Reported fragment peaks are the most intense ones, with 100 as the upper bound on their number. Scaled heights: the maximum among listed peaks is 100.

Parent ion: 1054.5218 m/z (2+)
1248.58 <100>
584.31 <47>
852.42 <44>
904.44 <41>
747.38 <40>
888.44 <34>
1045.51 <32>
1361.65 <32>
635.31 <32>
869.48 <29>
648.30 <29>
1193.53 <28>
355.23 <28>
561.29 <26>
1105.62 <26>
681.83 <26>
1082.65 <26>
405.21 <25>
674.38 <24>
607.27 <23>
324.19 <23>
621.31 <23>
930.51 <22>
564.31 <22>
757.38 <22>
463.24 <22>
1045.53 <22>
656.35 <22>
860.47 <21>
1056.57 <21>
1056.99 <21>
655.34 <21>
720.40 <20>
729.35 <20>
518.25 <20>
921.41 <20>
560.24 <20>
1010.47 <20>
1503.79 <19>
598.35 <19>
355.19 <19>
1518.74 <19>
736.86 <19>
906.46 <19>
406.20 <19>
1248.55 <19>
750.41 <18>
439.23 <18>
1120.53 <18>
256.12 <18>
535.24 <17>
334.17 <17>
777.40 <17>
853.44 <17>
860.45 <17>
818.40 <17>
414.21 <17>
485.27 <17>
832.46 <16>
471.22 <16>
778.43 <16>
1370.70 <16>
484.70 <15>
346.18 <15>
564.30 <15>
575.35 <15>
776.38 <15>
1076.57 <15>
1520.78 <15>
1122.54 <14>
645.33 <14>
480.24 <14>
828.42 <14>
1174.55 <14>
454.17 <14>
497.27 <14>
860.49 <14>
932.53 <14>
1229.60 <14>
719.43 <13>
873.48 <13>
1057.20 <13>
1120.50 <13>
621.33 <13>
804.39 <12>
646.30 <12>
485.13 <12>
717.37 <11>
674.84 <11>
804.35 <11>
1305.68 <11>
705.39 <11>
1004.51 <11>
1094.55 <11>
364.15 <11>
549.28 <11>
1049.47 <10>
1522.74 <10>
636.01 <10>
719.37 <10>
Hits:
  YGIAWGVLGASEFC[Carbamidomethyl]LHTAR (90%)
Precursor error: -0.9 ppm | Matched intensity: 22% | Cleavages seen: 7 of 18 | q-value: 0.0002 | Taxon: Homo sapiens | Measured neutral mass: 2107.029 Da | Order not fixed by the main ion series: Y1-I3, W5-V7, G9-A10, S11-E12, C14-R19
Marked peaks:
mz,ion
1248.58,y11
852.42,y15 2+
904.44,y7
747.38,b7
1045.51,prec-H2O 2+
1361.65,y12
405.21,b4
757.38,y6
860.47,b8
1120.53,y9
334.17,b3
414.21,int(AWGV)
1174.55,y10-NH3
364.15,int(SEF)

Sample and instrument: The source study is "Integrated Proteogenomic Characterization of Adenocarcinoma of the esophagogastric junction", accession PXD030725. Derived from Homo sapiens. Experimental condition: material: esophagogastric junction tissue. Protein cleavage by trypsin. Instrument for these spectra: autoflex.